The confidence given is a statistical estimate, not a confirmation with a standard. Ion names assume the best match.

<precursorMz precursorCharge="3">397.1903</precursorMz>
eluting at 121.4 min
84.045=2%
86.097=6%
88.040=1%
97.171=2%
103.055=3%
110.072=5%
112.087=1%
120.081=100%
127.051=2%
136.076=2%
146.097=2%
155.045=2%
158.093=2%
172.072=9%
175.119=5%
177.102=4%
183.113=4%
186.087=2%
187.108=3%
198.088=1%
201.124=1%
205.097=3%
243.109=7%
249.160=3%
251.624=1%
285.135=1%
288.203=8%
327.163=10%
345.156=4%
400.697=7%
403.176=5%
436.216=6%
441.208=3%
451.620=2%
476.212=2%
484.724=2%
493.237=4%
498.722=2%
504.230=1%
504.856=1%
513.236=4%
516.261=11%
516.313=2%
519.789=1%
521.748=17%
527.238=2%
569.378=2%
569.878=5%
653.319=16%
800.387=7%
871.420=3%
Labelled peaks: 86.097 is Imm-L/I, 110.072 is Imm-H, 112.087 is Imm-R-NH3, 120.081 is Imm-F, 158.093 is y1-NH3+, 172.072 is internal-GN, 175.119 is y1+, 177.102 is a2+, 186.087 is internal-NA, 205.097 is b2+, 243.109 is internal-GNA, 285.135 is internal-FH, 327.163 is y4++, 400.697 is y5++, 403.176 is y2+, 436.216 is y6++, 484.724 is y7-NH3++, 493.237 is y7++, 513.236 is y8-NH3++, 516.261 is y3+, 521.748 is y8++, 653.319 is y4+, 800.387 is y5+, 871.420 is y6+
Putative IDs: {"FGNAFHLC[+125.0477]R": "secure, 99%"}
Precursor mass error: -0.7 ppm; Intensity explained: 79%; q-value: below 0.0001; Protein: Pre-mRNA-processing-splicing factor 8 (Prp8, A1Z8U0); Location: 600-608; Species: Drosophila melanogaster

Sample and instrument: The biological source of the sample is Drosophila melanogaster. Experimental condition: strain: S2R+; material: cells; genotype: control knockdown (lacZ dsRNA). Digest: trypsin. The fragmentation method was HCD, and the measurements were made on Q Exactive Plus.